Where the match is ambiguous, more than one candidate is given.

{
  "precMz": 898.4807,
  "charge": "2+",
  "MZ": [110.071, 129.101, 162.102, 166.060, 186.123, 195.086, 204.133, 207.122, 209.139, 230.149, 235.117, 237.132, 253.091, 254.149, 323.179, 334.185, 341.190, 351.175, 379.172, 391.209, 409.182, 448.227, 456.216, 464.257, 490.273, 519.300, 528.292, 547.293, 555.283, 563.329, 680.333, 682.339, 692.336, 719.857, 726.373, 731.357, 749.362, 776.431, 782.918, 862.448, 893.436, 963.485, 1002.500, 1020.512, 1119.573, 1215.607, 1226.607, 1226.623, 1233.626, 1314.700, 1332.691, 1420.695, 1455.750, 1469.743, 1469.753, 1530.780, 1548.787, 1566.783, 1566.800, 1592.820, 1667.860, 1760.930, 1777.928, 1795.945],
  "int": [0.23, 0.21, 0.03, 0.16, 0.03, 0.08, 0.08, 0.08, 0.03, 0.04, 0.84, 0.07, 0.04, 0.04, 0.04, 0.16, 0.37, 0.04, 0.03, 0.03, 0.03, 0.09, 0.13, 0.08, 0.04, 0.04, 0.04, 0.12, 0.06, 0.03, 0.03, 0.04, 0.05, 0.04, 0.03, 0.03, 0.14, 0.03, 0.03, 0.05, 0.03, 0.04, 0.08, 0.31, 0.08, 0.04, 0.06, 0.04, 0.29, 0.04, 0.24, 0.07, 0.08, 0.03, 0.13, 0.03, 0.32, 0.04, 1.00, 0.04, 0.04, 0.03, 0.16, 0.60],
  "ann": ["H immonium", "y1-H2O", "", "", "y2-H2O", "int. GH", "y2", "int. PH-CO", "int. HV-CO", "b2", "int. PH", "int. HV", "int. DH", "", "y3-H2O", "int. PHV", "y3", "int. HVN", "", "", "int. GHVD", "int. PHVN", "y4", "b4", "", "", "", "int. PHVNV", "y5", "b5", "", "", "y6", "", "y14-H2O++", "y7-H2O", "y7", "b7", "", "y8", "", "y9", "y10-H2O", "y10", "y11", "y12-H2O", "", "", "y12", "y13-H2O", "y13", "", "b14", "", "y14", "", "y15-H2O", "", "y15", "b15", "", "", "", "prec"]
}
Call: TKPHVNVGTIGHVDHGK, 99%
Modifications: none | Calculated mass: 1794.9489 Da | Precursor mass error: -1.2 ppm | Intensity explained: 86% | Precursor neutral mass: 1794.947 Da

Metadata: Digest: trypsin. Measured on Q Exactive. Processing: isotope clusters collapsed and converted to charge 1; other peaks left as measured.